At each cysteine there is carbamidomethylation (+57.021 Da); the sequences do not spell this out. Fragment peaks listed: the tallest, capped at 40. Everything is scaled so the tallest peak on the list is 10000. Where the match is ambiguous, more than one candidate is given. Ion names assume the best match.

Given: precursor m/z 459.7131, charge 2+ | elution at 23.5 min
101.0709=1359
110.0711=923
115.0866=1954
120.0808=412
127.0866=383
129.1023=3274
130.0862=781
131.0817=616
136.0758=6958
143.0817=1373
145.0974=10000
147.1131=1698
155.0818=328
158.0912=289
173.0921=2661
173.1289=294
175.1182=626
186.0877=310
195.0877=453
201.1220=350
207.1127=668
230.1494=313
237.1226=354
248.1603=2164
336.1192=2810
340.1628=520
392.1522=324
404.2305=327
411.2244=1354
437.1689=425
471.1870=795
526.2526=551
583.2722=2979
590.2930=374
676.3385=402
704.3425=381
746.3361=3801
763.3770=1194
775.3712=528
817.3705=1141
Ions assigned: 129.1023 (y1-18), 130.0862 (y1-17), 136.0758 (imm. Y), 145.0974 (a2), 147.1131 (y1), 155.0818 (b2-18), 173.0921 (b2), 230.1494 (y2-18), 248.1603 (y2), 336.1192 (internal YGD), 411.2244 (y3), 437.1689 (internal GDYT), 526.2526 (y4), 583.2722 (y5), 746.3361 (y6), 817.3705 (y7)
Peptide call: TAYGDYTK, high, 99%
PTMs: none
Chemical formula: C41H59N9O15
Calculated monoisotopic mass: 917.4131 Da
Mass error: -1.5 ppm
Explained intensity: 73%
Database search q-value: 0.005
Specificity: one end was not made by the enzyme

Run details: Enzyme: trypsin. The spectra come from Orbitrap Fusion Lumos, and fragmentation was by HCD.